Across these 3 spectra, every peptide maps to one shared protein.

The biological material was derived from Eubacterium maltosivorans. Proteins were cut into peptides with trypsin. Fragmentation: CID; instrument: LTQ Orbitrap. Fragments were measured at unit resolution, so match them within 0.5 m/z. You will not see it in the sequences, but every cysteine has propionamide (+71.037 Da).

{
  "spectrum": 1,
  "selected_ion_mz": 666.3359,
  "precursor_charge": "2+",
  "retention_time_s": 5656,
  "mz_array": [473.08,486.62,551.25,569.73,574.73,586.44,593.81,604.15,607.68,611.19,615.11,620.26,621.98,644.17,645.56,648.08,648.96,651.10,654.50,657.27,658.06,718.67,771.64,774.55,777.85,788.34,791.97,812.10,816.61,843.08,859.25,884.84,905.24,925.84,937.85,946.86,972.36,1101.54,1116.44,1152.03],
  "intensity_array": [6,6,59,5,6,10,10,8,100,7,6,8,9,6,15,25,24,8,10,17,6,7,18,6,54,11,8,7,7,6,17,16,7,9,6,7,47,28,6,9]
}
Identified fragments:
* 586.44 = b6+
* 788.34 = b8+
* 859.25 = b9+
* 972.36 = b10+
* 1101.54 = b11+
* 551.25 = b11++
* 607.68 = b12++
* 657.27 = prec-H2O++
Proposed peptides:
- RGDGAEMAAIELV (confidence 99%)

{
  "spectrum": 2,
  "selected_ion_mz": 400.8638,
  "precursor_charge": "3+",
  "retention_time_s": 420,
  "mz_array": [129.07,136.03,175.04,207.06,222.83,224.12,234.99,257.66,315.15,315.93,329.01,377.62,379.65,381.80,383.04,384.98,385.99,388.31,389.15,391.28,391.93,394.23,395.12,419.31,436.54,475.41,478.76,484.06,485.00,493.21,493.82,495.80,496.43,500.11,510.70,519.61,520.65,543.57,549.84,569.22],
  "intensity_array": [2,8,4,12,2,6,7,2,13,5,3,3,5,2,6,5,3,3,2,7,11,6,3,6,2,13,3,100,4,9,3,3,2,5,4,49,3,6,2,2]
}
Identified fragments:
* 175.04 = y1+
* 484.06 = y8++
* 519.61 = y9++
* 234.99 = b2+
* 207.06 = a2+
* 136.03 = Imm-Y
Proposed peptides:
- YAERQGGYTR (confidence 99%)

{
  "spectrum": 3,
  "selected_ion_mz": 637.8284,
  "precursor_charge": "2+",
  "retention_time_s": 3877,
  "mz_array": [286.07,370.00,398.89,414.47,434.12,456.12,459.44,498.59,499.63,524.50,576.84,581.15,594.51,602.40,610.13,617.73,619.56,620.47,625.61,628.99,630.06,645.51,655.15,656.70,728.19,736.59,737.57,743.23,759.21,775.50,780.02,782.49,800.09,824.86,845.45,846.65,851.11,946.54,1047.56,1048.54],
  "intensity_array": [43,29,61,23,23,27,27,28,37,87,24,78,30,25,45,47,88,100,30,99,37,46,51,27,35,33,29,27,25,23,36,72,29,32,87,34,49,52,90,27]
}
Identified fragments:
* 645.51 = y5+
* 845.45 = y7+
* 946.54 = y8+
* 1047.56 = y9+
* 524.50 = y9++
* 414.47 = y7-H2O++
* 602.40 = a6+
* 628.99 = prec-H2O++
* 1048.54 = y9+ M+1
Proposed peptides:
- NLTTSLFEHGR (confidence 99%)

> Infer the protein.
Large ribosomal subunit protein bL17 (rplQ, A0A4P9C891).

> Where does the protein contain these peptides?
NLTTSLFEHGR (20-30), YAERQGGYTR (84-93), RGDGAEMAAIELV (101-113).

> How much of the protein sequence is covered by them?
Coverage = 34/113 residues = 30%.